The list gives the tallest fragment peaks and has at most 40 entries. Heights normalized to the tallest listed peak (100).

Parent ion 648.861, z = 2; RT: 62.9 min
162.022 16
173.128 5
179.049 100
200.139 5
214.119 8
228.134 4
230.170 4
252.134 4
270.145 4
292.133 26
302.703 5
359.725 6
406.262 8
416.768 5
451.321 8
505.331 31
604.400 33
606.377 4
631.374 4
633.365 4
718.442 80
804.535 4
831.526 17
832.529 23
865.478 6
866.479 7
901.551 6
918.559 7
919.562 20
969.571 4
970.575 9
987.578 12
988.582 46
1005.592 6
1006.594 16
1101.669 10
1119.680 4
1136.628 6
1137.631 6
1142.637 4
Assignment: [+304.2071]-TVVNISSLC[+57.0215]
Estimated confidence: firm, 99%
Monoisotopic mass: 1295.7080 Da; Share of listed intensity explained: 59%; Backbone bonds with an ion: 8 of 8; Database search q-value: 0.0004; Protein: Sepiapterin reductase (Spr, Q64105); Position in protein: 152-160; Neutral mass: 1295.707 Da
Peak labels: 179.049 -> y1+; 718.442 -> b4+; 604.400 -> b3+; 505.331 -> b2+; 292.133 -> y2+; 831.526 -> b5+; 987.578 -> b7-H2O+; 406.262 -> b1+; 214.119 -> internal VN; 918.559 -> b6+; 1005.592 -> b7+; 200.139 -> internal NI-CO; 228.134 -> internal NI

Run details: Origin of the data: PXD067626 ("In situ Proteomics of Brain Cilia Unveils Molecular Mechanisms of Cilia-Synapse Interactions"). This one is from Mus musculus. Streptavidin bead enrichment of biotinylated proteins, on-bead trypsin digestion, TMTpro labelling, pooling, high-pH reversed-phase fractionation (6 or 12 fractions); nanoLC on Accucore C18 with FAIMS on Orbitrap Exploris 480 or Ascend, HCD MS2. Experimental condition: extract: streptavidin-enriched biotinylated proteins; fraction: fraction 7. enzyme=trypsin. Ion dissociation was performed by HCD.